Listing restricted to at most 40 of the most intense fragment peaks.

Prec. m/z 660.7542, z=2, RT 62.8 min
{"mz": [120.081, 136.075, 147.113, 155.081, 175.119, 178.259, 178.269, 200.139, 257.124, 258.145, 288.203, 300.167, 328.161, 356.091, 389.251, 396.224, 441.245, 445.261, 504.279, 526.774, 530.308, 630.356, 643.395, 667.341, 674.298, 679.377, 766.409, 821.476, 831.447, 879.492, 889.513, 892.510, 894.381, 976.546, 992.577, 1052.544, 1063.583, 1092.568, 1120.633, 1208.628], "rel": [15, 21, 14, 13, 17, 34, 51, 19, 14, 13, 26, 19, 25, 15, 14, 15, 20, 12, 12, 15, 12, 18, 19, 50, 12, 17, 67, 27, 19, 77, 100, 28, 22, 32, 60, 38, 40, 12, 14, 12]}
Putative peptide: C(pyrocam)DPAGYYC(cam)GFK
Probability correct: 40%
Interpreted peaks:
- 147.113: y1+
- 674.298: y5+
- 894.381: y7+
- 356.091: b3+
- 120.081: immonium F
- 136.075: immonium Y

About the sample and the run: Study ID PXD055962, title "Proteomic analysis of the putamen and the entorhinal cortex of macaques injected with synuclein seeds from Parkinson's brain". Sample conditions: organism: Papio (baboon). The sample was digested using trypsin. Fragmentation by HCD; spectra measured on Orbitrap Fusion Lumos.